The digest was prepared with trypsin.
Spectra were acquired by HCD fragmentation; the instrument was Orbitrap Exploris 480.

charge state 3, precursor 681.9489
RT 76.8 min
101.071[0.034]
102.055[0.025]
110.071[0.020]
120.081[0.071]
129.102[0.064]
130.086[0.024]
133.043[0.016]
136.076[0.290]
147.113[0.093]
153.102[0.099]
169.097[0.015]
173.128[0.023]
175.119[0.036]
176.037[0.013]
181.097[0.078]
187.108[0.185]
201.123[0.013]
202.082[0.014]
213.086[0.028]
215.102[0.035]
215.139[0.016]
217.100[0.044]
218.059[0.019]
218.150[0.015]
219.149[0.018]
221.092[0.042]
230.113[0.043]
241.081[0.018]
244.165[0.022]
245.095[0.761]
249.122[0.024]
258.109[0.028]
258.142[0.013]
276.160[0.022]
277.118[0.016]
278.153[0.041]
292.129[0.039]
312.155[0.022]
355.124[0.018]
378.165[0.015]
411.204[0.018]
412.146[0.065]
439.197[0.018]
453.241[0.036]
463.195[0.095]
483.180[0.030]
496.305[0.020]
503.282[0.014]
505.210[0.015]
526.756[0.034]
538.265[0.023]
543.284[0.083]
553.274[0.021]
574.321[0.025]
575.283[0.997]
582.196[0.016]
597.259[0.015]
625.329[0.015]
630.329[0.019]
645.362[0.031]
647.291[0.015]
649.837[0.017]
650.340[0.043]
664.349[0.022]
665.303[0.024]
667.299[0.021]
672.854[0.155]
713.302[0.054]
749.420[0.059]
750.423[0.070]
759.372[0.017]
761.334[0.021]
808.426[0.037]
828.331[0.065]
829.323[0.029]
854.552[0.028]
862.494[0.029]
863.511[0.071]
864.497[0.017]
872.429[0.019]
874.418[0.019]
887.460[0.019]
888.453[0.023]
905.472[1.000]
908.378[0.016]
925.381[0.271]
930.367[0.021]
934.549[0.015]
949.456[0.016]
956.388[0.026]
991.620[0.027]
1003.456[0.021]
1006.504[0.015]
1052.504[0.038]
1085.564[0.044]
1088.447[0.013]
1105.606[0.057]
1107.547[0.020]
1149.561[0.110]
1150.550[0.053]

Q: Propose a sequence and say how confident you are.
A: YGAFVGC[+57.0215]SNYPDC[+57.0215]NYTR (prob. 0.99)

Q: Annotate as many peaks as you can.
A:
imm. F: 120.081
imm. C(cam): 133.043
imm. Y: 136.076
y1: 175.119
b2: 221.092
b3: 292.129
a4: 411.204
b4: 439.197
y7++: 463.195
b5: 538.265
y4: 553.274
y5: 713.302
y6: 828.331
y7: 925.381
b9: 956.388
y8: 1088.447
Probably co-isolated: DVPM[+15.9949]PYAANLEK/2 at m/z 682.33, with y1 147.113, b2 215.102, b3 312.155, y4 503.282, y5 574.321, y8 905.472, y9 1052.504, y10 1149.561